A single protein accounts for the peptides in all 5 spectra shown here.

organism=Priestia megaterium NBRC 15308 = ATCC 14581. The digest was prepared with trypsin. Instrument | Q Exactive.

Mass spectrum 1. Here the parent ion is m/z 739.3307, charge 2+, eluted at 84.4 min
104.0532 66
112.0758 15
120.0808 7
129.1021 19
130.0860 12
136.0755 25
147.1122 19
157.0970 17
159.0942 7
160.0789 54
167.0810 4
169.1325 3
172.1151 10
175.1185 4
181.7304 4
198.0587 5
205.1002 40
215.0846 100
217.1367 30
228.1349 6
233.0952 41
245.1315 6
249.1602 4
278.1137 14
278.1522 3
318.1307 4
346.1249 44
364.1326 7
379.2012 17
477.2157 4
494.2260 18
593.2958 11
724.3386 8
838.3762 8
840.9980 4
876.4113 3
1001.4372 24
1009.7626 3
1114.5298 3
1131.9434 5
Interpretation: MTMIYNMVDTMK - very strong
Labelled peaks: {"immonium M": 104.05, "y1-H2O": 129.10, "y1-NH3": 130.09, "immonium Y": 136.08, "y1": 147.11, "a2": 205.10, "b2-H2O": 215.08, "internal MI-CO": 217.14, "b2": 233.10, "internal MI": 245.13, "internal YN": 278.11, "y2": 278.15, "b3-H2O": 346.12, "b3": 364.13, "y3": 379.20, "b4": 477.22, "y4": 494.23, "y5": 593.30, "y6": 724.34, "y7": 838.38, "y8": 1001.44, "y9": 1114.53}

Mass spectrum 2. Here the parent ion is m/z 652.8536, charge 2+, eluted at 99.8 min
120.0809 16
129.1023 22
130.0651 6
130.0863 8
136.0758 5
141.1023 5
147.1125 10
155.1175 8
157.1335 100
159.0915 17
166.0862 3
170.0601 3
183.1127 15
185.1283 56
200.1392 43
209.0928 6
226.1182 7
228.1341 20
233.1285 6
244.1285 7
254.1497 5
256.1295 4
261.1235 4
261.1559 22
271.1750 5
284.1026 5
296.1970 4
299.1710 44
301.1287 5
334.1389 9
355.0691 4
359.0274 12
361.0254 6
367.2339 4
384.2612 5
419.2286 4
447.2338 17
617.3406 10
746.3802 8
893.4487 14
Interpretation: ALNIFEGLWNK - very strong
Labelled peaks: {"immonium F": 120.08, "y1-H2O": 129.10, "y1-NH3": 130.09, "y1": 147.11, "a2": 157.13, "immonium W": 159.09, "b2": 185.13, "internal LN-CO": 200.14, "internal LN": 228.13, "y2-NH3": 244.13, "y2": 261.16, "a3": 271.18, "b3": 299.17, "internal WN": 301.13, "internal FEG": 334.14, "y3": 447.23, "y5": 617.34, "y6": 746.38, "y7": 893.45}

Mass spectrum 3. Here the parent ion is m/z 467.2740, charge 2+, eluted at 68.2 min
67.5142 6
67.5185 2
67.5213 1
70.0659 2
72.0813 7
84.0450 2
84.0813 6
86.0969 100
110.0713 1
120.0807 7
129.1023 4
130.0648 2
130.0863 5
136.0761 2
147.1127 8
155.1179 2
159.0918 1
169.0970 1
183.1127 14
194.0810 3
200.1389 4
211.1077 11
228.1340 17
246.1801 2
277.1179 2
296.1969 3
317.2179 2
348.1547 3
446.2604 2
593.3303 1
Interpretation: LNIFEAVK - very strong
Labelled peaks: {"immonium V": 72.08, "immonium E-H2O": 84.05, "immonium K-NH3": 84.08, "immonium L/I": 86.10, "immonium F": 120.08, "y1-H2O": 129.10, "y1-NH3": 130.09, "y1": 147.11, "a2": 200.14, "b2-NH3": 211.11, "b2": 228.13, "y2": 246.18, "internal FE": 277.12, "y3": 317.22, "internal FEA": 348.15, "y4": 446.26, "y5": 593.33}

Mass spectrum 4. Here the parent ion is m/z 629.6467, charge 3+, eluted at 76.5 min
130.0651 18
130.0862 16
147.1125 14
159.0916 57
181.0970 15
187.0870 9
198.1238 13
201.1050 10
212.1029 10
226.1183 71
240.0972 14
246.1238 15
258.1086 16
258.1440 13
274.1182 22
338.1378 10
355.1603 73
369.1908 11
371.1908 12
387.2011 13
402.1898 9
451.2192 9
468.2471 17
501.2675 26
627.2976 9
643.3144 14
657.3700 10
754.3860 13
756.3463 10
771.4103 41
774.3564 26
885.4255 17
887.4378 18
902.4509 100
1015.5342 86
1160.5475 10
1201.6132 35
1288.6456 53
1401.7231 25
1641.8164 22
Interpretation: MPQELSWLMNRPQEK - very strong
Labelled peaks: {"y1-NH3": 130.09, "y1": 147.11, "immonium W": 159.09, "internal PQ-CO": 198.12, "a2": 201.11, "internal PQ": 226.12, "internal QE-H2O": 240.10, "internal SW-CO": 246.12, "internal QE": 258.11, "y2-H2O": 258.14, "internal SW": 274.12, "internal PQE": 355.16, "internal LSW-H2O": 369.19, "internal QEL": 371.19, "internal LSW": 387.20, "internal MNR": 402.19, "internal PQEL": 468.25, "y4": 501.27, "y5": 657.37, "y6-NH3": 754.39, "y6": 771.41, "y7-NH3": 885.43, "y7": 902.45, "y8": 1015.53, "y9": 1201.61, "y10": 1288.65, "y11": 1401.72, "y13-NH3": 1641.82}

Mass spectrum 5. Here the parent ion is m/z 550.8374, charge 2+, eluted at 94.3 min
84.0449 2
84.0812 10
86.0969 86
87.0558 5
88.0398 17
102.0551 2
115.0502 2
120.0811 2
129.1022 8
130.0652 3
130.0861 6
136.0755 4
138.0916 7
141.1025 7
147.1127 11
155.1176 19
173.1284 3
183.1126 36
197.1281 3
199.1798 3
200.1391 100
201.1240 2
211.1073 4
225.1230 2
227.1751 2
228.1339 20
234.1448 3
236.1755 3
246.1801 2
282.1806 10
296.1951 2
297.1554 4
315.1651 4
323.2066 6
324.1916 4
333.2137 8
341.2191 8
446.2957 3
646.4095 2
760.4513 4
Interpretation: NLLNSILSVK - very strong
Labelled peaks: {"immonium K-NH3": 84.08, "immonium L/I": 86.10, "a1": 87.06, "y1-H2O": 129.10, "y1-NH3": 130.09, "y1": 147.11, "internal SI-CO": 173.13, "internal SI-H2O": 183.11, "internal LL-CO": 199.18, "a2": 200.14, "internal SI": 201.12, "b2-NH3": 211.11, "internal LL": 227.18, "b2": 228.13, "y2": 246.18, "internal LNS-H2O": 297.16, "internal LNS": 315.17, "b3-H2O": 323.21, "b3-NH3": 324.19, "y3": 333.21, "b3": 341.22, "y4": 446.30, "y6": 646.41, "y7": 760.45}

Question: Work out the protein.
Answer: Glycosyl transferases group 1 family protein (BG04_3407, A0A0B6ADU0).

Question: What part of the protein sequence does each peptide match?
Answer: LNIFEAVK (82-89), NLLNSILSVK (164-173), MTMIYNMVDTMK (507-518), ALNIFEGLWNK (548-558), MPQELSWLMNRPQEK (570-584).

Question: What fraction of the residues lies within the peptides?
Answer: In residues: 56 of 710, or 8%.